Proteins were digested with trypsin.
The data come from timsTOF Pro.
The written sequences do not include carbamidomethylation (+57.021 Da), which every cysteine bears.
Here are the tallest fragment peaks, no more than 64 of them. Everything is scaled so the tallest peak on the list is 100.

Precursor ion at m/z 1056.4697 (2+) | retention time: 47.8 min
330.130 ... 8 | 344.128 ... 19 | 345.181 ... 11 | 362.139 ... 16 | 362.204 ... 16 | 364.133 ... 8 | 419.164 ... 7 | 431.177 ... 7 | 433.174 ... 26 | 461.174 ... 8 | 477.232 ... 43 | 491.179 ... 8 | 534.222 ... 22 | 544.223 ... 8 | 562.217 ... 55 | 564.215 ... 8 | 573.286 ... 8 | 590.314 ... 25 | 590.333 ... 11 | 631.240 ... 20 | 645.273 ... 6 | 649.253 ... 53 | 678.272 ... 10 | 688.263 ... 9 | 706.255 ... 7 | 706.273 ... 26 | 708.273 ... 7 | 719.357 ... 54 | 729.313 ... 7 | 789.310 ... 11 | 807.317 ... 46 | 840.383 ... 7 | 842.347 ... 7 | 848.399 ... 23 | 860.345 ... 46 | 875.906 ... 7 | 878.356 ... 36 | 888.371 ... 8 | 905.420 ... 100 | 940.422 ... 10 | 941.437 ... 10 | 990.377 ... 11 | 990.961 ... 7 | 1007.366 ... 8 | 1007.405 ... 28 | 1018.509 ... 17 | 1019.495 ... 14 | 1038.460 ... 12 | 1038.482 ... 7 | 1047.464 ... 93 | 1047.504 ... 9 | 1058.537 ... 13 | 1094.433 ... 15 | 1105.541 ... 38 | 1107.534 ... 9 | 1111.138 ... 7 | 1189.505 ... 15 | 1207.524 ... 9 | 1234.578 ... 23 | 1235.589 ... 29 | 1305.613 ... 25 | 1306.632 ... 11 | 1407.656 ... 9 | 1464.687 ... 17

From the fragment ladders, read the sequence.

From precursor m/z 1056.4697 and charge 2+, the neutral mass comes to 2110.925 Da.

y fragments, read from the C-terminus, starting with one water and one proton (19.018):
y? 362.204: +343.186 = a stretch that the mass alone does not identify
y? 477.232: +115.028 = D
y? 590.314: +113.082 = L/I
y? 719.357: +129.043 = E
y? 848.399: +129.042 = E
y? 905.420: +57.021 = G
y? 1018.509: +113.089 = L/I
y? 1105.541: +87.032 = S
y? 1234.578: +129.037 = E
y? 1305.613: +71.035 = A
Beyond the last y ion, up to the whole peptide (MH+): 806.32 = a stretch that the mass alone does not identify

Take a proton (1.007) as the start and read the b series from the N-terminus:
b? 362.139: +361.132 = a stretch that the mass alone does not identify
b? 433.174: +71.035 = A
b? 562.217: +129.043 = E
b? 649.253: +87.036 = S
b? 706.273: +57.020 = G
b? 807.317: +101.044 = T
b? 878.356: +71.039 = A
b? 1007.405: +129.049 = E
b? 1094.433: +87.028 = S
b? 1207.524: +113.091 = L/I

Putting the steps together: {361.132}AESGTAESLGEELD{343.186}. This is not a full sequence. Any L could be I.

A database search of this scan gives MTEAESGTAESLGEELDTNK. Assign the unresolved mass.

361.132 = MTE (calculated 361.131)
343.186 = TNK (calculated 343.186)
The peptide's calculated mass is 2110.921 Da.

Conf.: 0.99
Ions assigned: 330.130 int EAE, 344.128 b3-H2O, 345.181 y3-NH3, 362.139 b3, 362.204 y3, 431.177 int TEAE, 433.174 b4, 477.232 y4, 534.222 a5, 562.217 b5, 573.286 y5-NH3, 590.314 y5, 631.240 b6-H2O, 649.253 b6, 688.263 b7-H2O, 706.273 b7, 719.357 y6, 789.310 b8-H2O, 807.317 b8, 840.383 y16²⁺, 848.399 y7, 860.345 b9-H2O, 875.906 y17²⁺, 878.356 b9, 905.420 y8, 940.422 y18²⁺, 990.961 y19²⁺, 1007.405 b10, 1018.509 y9, 1047.464 prec-H2O²⁺, 1094.433 b11, 1105.541 y10, 1189.505 b12-H2O, 1207.524 b12, 1234.578 y11, 1235.589 y11 M+1, 1305.613 y12